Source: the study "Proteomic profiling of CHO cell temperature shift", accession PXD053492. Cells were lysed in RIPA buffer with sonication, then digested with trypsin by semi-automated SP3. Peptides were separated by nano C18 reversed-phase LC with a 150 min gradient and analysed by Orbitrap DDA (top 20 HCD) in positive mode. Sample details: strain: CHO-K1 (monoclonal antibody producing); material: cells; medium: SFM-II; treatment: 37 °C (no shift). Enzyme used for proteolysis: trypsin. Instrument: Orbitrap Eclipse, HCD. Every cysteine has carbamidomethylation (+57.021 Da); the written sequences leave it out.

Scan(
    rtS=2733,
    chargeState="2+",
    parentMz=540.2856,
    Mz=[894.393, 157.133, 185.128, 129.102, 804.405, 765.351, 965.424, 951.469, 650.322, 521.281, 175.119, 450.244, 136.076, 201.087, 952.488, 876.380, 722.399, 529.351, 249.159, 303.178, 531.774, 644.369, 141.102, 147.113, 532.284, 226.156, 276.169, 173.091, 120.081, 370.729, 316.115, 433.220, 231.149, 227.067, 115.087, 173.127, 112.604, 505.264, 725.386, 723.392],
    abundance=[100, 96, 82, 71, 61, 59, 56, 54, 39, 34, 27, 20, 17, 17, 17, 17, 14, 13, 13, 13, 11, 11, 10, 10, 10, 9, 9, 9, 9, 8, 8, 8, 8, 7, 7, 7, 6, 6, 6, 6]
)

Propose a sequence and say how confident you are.
KFCDIQIR
Assignment confidence: very strong, 99%

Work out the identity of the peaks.
120.081 = imm F, 175.119 = y_1, 276.169 = b_2, 529.351 = y_4, 531.774 = precursor-NH3 2+, 644.369 = y_5, 804.405 = y_6, 951.469 = y_7
Further peaks fit a co-eluting peptide: LAEDEAFQR/2 at m/z 539.76, with 185.128 = b_2, 303.178 = y_2, 450.244 = y_3, 521.281 = y_4, 650.322 = y_5, 765.351 = y_6, 894.393 = y_7